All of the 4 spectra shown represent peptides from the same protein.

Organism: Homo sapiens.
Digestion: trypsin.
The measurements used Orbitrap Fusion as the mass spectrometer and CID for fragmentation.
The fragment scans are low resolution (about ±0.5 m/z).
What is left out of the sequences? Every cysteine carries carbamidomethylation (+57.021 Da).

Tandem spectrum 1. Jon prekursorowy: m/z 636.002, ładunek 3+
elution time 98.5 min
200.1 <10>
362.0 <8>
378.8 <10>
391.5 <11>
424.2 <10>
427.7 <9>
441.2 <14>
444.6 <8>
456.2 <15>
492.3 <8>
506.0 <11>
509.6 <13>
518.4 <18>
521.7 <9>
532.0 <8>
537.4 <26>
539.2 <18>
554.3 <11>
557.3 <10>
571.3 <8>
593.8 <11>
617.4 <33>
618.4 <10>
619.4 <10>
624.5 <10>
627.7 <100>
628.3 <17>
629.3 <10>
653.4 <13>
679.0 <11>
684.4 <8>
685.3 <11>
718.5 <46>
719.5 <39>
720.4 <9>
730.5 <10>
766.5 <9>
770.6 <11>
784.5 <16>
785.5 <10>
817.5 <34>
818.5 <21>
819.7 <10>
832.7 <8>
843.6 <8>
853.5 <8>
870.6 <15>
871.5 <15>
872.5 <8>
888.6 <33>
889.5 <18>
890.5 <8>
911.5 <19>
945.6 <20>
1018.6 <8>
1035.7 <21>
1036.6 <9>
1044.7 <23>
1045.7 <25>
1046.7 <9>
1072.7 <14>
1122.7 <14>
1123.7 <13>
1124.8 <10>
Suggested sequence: AKQNDQVSFASLVEELK (almost certain)
Ions assigned:
518.4	y4
617.4	y5
730.5	y6
817.5	y7
888.6	y8
444.6	y8++
1035.7	y9
1122.7	y10
557.3	b5
685.3	b6
784.5	b7
1018.6	b9
870.6	y8-H2O
766.5	b7-H2O
853.5	b8-H2O
618.4	y5 isotope
785.5	b7 isotope
818.5	y7 isotope
889.5	y8 isotope
1036.6	y9 isotope

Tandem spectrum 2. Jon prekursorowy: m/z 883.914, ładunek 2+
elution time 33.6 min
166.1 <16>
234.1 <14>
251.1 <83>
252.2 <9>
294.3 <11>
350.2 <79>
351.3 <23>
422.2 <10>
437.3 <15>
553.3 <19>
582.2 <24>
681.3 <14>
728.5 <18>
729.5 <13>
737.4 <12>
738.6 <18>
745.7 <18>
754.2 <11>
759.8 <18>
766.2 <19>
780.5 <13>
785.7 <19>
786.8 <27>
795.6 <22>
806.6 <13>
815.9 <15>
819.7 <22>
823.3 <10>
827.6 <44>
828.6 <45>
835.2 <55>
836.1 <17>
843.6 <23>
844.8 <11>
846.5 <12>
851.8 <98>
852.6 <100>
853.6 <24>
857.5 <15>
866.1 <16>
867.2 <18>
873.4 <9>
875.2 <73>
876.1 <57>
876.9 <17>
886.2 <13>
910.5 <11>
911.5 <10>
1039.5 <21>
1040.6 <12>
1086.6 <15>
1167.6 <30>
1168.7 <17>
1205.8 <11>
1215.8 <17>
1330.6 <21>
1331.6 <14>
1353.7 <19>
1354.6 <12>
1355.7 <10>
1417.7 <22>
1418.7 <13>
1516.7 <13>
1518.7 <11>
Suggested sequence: IHVSYQETQQMQM(+15.99)K (almost certain)
Ions assigned:
294.3	y2
422.2	y3
553.3	y4
681.3	y5
910.5	y7
1039.5	y8
1167.6	y9
1330.6	y10
1417.7	y11
1516.7	y12
827.6	y13++
251.1	b2
350.2	b3
437.3	b4
728.5	b6
857.5	b7
1086.6	b9
737.4	b12++
875.2	precursor-H2O++
351.3	b3 isotope
1040.6	y8 isotope
1168.7	y9 isotope
1331.6	y10 isotope
1418.7	y11 isotope

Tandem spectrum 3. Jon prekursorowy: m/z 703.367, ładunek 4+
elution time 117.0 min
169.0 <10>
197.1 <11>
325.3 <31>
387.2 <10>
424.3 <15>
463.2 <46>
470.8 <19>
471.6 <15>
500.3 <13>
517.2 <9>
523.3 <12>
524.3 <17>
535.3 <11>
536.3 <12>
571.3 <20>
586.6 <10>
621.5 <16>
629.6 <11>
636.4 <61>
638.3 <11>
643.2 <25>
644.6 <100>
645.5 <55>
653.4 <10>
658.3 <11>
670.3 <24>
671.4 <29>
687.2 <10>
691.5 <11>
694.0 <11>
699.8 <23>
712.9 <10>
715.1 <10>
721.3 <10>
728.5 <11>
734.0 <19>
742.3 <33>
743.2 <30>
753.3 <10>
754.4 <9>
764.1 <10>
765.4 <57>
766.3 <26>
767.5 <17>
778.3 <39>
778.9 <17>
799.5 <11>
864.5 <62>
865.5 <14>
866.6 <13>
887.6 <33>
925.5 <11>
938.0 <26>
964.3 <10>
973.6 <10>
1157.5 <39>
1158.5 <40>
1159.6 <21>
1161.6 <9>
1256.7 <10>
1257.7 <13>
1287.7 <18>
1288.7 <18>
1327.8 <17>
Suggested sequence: LSDALAVEDDQVAPVPLNVVETSSSVR (almost certain)
Ions assigned:
535.3	y5
636.4	y6
765.4	y7
864.5	y8
1287.7	y12
644.6	y12++
694.0	y13++
742.3	y14++
778.3	y15++
387.2	b4
500.3	b5
571.3	b6
670.3	b7
799.5	b8
1157.5	b11
1256.7	b12
712.9	b14++
753.3	b15-H2O++
766.3	y7 isotope
865.5	y8 isotope
1288.7	y12 isotope

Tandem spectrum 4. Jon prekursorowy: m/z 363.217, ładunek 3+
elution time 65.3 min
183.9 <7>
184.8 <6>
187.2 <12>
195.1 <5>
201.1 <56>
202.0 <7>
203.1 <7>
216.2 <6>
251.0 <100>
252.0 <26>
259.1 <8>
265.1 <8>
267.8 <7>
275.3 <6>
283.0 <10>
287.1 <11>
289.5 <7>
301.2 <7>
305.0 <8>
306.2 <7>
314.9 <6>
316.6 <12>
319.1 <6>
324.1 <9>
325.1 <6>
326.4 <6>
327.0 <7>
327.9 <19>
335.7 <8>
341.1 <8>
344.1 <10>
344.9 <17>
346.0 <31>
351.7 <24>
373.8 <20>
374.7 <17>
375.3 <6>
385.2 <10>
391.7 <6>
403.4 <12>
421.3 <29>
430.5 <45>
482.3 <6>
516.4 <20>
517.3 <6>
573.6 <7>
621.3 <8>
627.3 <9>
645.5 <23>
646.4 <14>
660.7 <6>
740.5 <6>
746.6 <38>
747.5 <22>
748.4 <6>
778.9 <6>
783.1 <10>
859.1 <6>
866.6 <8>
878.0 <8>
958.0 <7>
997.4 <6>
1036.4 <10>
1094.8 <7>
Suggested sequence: DLLTELQKK (almost certain)
Ions assigned:
275.3	y2
403.4	y3
516.4	y4
645.5	y5
746.6	y6
373.8	y6++
430.5	y7++
287.1	b5++
385.2	y3-H2O
421.3	y7-H2O++
201.1	a2
517.3	y4 isotope
747.5	y6 isotope

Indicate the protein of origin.
Kinectin (KTN1, Q86UP2).

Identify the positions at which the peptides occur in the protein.
LSDALAVEDDQVAPVPLNVVETSSSVR (86-112), IHVSYQETQQMQMK (394-407), AKQNDQVSFASLVEELK (784-800), DLLTELQKK (1232-1240).

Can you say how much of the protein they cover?
67 out of 1357 residues (5%).